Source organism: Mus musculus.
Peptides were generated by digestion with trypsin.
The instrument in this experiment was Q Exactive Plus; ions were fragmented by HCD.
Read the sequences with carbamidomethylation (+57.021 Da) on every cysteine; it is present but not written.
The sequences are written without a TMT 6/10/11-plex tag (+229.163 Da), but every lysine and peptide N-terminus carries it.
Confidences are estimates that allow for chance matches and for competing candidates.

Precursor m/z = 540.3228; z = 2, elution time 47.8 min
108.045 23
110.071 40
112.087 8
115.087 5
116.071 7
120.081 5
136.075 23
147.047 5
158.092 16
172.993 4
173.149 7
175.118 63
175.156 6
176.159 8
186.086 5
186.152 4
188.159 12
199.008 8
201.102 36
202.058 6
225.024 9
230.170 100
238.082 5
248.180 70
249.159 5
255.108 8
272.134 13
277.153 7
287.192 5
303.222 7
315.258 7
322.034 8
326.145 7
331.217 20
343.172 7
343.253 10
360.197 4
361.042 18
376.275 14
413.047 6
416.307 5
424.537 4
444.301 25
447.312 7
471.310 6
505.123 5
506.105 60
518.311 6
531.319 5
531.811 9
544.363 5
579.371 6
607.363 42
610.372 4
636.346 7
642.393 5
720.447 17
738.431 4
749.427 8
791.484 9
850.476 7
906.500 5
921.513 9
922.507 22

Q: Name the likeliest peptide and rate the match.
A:
  TIYIANR (prob. 99%)

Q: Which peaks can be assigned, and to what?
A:
immonium R-17: 112.087
immonium Y: 136.075
y(1)-17: 158.092
y(1): 175.118
cleaved tag: 230.170
y(2)-17: 272.134
a(1): 303.222
b(1): 331.217
y(3)-17: 343.172
y(3): 360.197
a(2): 416.307
b(2): 444.301
precursor-18^2: 531.319
precursor-17^2: 531.811
a(3): 579.371
b(3): 607.363
y(5): 636.346
b(4): 720.447
y(6): 749.427
b(5): 791.484

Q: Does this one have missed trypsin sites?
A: Missed cleavages: none.